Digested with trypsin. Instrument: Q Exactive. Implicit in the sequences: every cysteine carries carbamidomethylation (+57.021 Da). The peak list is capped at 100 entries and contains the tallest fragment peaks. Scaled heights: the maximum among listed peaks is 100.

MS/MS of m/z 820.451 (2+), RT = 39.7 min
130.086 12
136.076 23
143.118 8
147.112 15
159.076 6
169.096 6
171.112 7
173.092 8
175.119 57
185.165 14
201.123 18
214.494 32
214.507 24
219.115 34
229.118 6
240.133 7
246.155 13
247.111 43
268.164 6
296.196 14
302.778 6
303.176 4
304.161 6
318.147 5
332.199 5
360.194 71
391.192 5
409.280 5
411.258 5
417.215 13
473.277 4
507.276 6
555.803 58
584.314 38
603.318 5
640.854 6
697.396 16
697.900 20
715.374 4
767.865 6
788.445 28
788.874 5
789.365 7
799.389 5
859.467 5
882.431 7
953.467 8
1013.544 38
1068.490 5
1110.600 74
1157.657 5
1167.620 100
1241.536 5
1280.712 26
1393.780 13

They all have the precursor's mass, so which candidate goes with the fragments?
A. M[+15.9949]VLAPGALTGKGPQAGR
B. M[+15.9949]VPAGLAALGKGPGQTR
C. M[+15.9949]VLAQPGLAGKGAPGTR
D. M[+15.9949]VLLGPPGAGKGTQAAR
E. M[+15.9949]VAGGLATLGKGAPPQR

M[+15.9949]VLLGPPGAGKGTQAAR (D). The number of matched b and y ions is 8 for A, 4 for B, 7 for C, 17 for D and 6 for E.

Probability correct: 99%
Ions assigned: 143.118 is int LG-CO | 159.076 is int GT | 171.112 is int LG | 175.119 is y1 | 219.115 is a2 | 246.155 is y2 | 247.111 is b2 | 268.164 is int LGP | 296.196 is b3-CH4SO | 332.199 is a3 | 360.194 is b3 | 409.280 is b4-CH4SO | 473.277 is b4 | 507.276 is y11(2+) | 555.803 is y12(2+) | 584.314 is y13(2+) | 603.318 is y6 | 640.854 is y14(2+) | 697.396 is y15(2+) | 697.900 is y15(2+) 13C | 788.445 is parent-CH4SO(2+) | 859.467 is y9 | 1013.544 is y11 | 1110.600 is y12 | 1167.620 is y13 | 1280.712 is y14 | 1393.780 is y15